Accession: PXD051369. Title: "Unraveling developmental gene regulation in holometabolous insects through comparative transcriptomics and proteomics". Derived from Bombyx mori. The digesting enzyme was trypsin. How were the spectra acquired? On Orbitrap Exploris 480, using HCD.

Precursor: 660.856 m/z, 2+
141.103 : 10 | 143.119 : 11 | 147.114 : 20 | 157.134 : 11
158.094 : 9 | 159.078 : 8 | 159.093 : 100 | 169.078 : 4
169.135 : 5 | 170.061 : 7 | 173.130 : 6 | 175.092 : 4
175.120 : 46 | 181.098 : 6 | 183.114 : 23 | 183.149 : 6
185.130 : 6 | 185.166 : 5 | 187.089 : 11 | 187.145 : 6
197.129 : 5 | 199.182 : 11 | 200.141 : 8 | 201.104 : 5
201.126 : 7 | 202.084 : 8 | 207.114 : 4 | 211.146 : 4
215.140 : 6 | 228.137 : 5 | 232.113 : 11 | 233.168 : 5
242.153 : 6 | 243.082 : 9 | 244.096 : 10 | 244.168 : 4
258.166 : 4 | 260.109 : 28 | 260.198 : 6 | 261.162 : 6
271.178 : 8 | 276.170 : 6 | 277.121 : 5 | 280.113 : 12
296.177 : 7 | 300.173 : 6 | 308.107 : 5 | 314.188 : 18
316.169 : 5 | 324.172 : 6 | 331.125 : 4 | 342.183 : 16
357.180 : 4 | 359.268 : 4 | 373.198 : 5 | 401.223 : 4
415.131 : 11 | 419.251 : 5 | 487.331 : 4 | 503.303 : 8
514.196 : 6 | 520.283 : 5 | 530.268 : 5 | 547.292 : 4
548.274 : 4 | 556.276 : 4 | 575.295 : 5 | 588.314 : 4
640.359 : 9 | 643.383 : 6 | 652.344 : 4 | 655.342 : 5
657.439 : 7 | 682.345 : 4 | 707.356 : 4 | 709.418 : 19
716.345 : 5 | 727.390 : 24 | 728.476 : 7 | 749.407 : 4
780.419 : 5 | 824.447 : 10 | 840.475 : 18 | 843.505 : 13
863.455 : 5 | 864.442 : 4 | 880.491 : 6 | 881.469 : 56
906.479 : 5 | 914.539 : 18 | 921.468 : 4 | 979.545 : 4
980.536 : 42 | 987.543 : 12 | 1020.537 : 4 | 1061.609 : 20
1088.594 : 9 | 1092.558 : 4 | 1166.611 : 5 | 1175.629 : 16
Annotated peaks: 147.114 y1, 260.198 y2, 359.268 y3, 487.331 y4, 657.439 y6, 728.476 y7, 843.505 y8, 914.539 y9, 1061.609 y10, 260.109 b2, 232.113 a2, 652.344 prec-NH3^2
Peptide matches:
#1 VC[Carbamidomethyl]FADAGLQVIK: 0.90
Chemical formula: C59H97N15O17S
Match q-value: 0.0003
Order not fixed by the main ion series: V1-C2, G7-L8
Looks chimeric with: GTWSDAGMSTFLSHQVTR [z=3] - 159.078 b2, 175.120 y1, 276.170 y2, 640.359 y5, 727.390 y6, 840.475 y7, 987.543 y8, 1088.594 y9, 1175.629 y10